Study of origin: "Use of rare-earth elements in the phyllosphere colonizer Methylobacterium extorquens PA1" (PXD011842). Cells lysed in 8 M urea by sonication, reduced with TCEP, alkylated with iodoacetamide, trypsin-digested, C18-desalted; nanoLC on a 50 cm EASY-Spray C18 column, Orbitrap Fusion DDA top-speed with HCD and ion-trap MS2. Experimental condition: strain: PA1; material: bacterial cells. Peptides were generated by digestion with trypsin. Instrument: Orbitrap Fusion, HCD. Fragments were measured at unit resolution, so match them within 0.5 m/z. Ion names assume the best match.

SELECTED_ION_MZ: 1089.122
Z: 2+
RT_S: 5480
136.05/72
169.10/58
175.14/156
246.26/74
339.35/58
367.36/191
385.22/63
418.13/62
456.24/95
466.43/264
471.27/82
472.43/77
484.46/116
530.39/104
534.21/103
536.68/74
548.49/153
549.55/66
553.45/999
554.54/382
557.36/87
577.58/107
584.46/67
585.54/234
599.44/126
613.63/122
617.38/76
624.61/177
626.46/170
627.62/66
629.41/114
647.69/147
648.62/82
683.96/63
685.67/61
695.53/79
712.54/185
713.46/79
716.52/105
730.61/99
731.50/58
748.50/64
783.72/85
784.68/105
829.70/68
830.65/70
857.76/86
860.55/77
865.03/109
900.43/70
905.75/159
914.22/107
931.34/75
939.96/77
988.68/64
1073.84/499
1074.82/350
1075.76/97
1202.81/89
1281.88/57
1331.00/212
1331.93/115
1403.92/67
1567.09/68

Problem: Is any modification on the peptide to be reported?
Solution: No, nothing to report.

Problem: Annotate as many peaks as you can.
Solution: 175.14 = y(1); 246.26 = y(2); 456.24 = y(4); 553.45 = y(5); 624.61 = y(6); 905.75 = y(9); 1073.84 = y(11); 1202.81 = y(12); 1331.00 = y(14); 548.49 = b(5); 647.69 = b(6); 748.50 = b(7); 536.68 = y(5)-NH3; 530.39 = b(5)-H2O; 629.41 = b(6)-H2O; 730.61 = b(7)-H2O; 829.70 = b(8)-H2O; 830.65 = b(8)-NH3; 136.05 = imm(Y); 549.55 = b(5) isotope; 554.54 = y(5) isotope; 648.62 = b(6) isotope; 731.50 = b(7)-H2O isotope; 1074.82 = y(11) isotope; 1331.93 = y(14) isotope

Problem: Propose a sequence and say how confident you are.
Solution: LAYSLVTVGAEPAPALAPPLAR (prob. 99%)

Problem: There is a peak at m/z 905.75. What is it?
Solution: At m/z 905.75 the ion is y(9), which denotes the last 9 residues (PALAPPLAR), charge 1+.